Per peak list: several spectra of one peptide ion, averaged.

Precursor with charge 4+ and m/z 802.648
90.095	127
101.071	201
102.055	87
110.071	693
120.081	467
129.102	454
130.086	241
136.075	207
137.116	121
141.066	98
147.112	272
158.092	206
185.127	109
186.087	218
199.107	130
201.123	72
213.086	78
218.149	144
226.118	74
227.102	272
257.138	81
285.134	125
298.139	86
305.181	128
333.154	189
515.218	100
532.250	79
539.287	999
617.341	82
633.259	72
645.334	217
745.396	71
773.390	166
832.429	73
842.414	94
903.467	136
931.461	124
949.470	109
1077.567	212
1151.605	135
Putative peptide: NAFSQALKNYLTEHPEATDPRDYLQSAK
Reliability: 60%
Peaks accounted for: [(101.071, "Imm-Q"), (102.055, "Imm-E"), (110.071, "Imm-H"), (120.081, "Imm-F"), (129.102, "y1-H2O"), (130.086, "y1-NH3"), (136.075, "Imm-Y"), (147.112, "y1"), (158.092, "a2"), (185.127, "internal-AL"), (186.087, "b2"), (199.107, "internal-PE-CO"), (201.123, "y2-NH3"), (213.086, "internal-DP"), (218.149, "y2"), (227.102, "internal-PE"), (298.139, "internal-PEA"), (305.181, "y3"), (333.154, "b3"), (532.250, "internal-PRDY"), (539.287, "y9^2"), (645.334, "internal-PRDYL"), (773.390, "internal-PRDYLQ"), (1077.567, "y9")]

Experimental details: The material is from Escherichia coli. Fragmentation type: HCD.